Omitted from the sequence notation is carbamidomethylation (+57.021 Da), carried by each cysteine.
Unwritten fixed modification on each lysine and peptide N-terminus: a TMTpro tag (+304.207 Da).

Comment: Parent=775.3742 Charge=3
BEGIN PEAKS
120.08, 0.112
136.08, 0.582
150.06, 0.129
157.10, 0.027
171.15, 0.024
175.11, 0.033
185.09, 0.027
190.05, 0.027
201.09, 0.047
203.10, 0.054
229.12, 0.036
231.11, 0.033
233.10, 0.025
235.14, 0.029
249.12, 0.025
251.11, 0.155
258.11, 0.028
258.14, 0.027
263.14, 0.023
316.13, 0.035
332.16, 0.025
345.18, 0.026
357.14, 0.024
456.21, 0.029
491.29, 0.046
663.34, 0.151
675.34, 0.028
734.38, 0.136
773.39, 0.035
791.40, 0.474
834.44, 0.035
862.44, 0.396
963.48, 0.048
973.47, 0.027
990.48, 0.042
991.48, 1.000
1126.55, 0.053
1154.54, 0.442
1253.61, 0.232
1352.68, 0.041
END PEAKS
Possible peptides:
* WGDAGAEYVVESTGVFTTM (almost certain)
Monoisotopic mass: 2323.1003 Da
Precursor error: +0.2 ppm
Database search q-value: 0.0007
Neutral mass: 2323.101 Da
Residues whose order the peaks leave open: G2-D3, E11-T17
Peaks accounted for:
* 120.08 = immonium F
* 136.08 = immonium Y
* 150.06 = y1
* 157.10 = int(GV)
* 175.11 = int(TT-28)
* 185.09 = int(TT-18)
* 201.09 = int(AE)
* 203.10 = int(TT)
* 229.12 = int(VE)
* 231.11 = int(FT-18)
* 233.10 = y2-18
* 235.14 = int(YV-28)
* 249.12 = int(FT)
* 251.11 = y2
* 258.11 = int(GAE)
* 258.14 = int(TGV)
* 263.14 = int(YV)
* 345.18 = int(STGV)
* 491.29 = b1
* 663.34 = b3
* 734.38 = b4
* 773.39 = b5-18
* 791.40 = b5
* 834.44 = a6
* 862.44 = b6
* 963.48 = a7
* 973.47 = b7-18
* 991.48 = b7
* 1126.55 = a8
* 1154.54 = b8
* 1253.61 = b9
* 1352.68 = b10

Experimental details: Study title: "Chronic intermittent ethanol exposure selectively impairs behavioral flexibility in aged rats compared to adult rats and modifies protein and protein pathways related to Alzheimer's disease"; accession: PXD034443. The sample originates from Rattus norvegicus. Sample details: material: hippocampus; time: aged (70 weeks old at start); tmt mix: ethanol gavage and water gavage rats; fraction: 21. Proteins were digested with trypsin. Note that the instrument was Q Exactive HF.